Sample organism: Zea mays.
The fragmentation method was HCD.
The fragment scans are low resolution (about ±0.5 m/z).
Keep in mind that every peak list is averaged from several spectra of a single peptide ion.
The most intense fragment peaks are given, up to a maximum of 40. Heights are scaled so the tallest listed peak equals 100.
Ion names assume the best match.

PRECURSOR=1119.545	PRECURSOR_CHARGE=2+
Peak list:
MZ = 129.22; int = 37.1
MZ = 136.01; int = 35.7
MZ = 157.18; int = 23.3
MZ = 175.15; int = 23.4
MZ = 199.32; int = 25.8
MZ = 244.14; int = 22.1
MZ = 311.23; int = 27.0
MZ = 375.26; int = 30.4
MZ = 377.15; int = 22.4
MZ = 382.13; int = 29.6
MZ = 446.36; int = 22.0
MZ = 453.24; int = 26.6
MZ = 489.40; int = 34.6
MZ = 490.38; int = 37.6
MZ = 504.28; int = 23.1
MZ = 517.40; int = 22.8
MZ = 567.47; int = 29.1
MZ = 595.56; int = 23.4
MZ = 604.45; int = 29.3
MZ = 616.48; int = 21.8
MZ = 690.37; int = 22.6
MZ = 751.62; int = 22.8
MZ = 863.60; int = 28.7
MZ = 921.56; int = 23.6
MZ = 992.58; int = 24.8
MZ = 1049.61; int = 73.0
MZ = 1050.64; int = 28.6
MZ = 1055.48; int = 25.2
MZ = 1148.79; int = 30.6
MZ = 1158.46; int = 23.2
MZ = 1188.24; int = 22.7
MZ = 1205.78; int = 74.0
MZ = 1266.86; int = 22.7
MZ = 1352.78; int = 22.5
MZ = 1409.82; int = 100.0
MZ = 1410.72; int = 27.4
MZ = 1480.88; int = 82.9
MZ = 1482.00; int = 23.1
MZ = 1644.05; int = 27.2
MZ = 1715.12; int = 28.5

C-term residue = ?
Arginine (R).

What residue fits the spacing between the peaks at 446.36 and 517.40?
Taking the difference yields 71.04, in agreement with alanine (A), residue mass 71.04.

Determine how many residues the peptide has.
Residue count: 23.

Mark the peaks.
175.15 y1, 375.26 y3, 446.36 y4, 517.40 y5, 604.45 y6, 863.60 y9, 992.58 y10, 1049.61 y11, 1148.79 y12, 1205.78 y13, 1352.78 y14, 1409.82 y15, 1480.88 y16, 1644.05 y17, 1715.12 y18, 311.23 b2, 382.13 b3, 453.24 b4, 595.56 b6, 157.18 y1-H2O, 244.14 y2-H2O, 567.47 a6, 136.01 immonium Y, 1050.64 y11 M+1, 1410.72 y15 M+1, 1482.00 y16 M+1

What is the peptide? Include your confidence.
FYAAAAYAGFGVGEATSSAAISR
Posterior probability: 0.99

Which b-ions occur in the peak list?
b2, b3, b4 and b6.

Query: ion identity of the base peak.
That's y15 at m/z 1409.82, in other words the last 15 residues (GFGVGEATSSAAISR), charge 1+.

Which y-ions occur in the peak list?
y1, y3, y4, y5, y6, y9, y10, y11, y12, y13, y14, y15, y16, y17 and y18.